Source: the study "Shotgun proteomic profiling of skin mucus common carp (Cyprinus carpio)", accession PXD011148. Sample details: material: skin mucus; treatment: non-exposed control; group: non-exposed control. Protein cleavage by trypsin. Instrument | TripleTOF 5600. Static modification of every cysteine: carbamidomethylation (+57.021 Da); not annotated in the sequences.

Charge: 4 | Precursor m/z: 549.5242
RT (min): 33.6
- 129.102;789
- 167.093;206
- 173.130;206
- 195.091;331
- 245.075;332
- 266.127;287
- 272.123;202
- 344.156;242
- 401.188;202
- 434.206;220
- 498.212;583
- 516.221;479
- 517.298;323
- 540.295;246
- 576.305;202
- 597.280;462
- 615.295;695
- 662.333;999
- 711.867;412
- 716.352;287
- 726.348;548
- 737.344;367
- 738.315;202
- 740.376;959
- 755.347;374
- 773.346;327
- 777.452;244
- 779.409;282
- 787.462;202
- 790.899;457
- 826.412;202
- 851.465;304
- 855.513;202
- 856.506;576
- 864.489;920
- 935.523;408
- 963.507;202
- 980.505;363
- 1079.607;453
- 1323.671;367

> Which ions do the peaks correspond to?
y7 851.465
y8 +E 980.505
y9^2+ +V 540.295
y11 +DE 1323.671
y11^2+ 662.333
y12^2+ +V 711.867
y13^2+ +G 740.376
y14^2+ +T 790.899
b2 +GH 195.091
b3 +A 266.127
b5 +YS 516.221
b6 +V 615.295
b8 +TG 773.346
y1-H2O 129.102
y8-NH3 963.507
b5-H2O 498.212
b6-H2O 597.280
b8-H2O 755.347
a2 167.093
internal DE 245.075
internal GVD 272.123

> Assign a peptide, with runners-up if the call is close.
{"GHAYSVTGVDEVEYRGNLTK": "confident, 99%"}

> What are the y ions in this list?
y7, y8, y9, y11, y12, y13 and y14.

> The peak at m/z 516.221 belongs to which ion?
Ion b5 is the peak at m/z 516.221: the first 5 residues (GHAYS), charge 1+.